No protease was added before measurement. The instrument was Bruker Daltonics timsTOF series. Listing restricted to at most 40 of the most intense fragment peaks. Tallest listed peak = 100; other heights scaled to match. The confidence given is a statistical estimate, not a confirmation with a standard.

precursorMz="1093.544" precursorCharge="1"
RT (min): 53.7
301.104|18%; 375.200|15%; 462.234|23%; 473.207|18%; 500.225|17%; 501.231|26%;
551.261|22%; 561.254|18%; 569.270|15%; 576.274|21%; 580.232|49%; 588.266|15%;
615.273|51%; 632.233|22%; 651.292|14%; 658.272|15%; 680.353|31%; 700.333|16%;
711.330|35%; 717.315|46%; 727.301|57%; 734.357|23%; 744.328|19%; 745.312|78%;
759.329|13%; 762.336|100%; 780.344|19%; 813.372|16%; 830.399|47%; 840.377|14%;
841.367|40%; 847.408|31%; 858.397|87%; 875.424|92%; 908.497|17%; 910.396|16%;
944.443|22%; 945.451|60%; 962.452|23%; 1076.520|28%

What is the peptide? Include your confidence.
GENISNFLSL (prob. 99%)

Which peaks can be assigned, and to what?
301.10 [b3+], 375.20 [internal NFL], 462.23 [internal ISNF], 501.23 [b5+], 615.27 [b6+], 680.35 [y6+], 744.33 [b7-H2O+], 745.31 [b7-NH3+], 762.34 [b7+], 858.40 [b8-NH3+], 875.42 [b8+], 944.44 [b9-H2O+], 945.45 [b9-NH3+], 962.45 [b9+], 1076.52 [precursor-NH3+]

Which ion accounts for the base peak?
The ion b7+ gives the peak at m/z 762.336; it corresponds to the first 7 residues (GENISNF), charge 1+.

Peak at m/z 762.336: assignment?
m/z 762.336 is labelled b7+, which refers to the first 7 residues (GENISNF), charge 1+.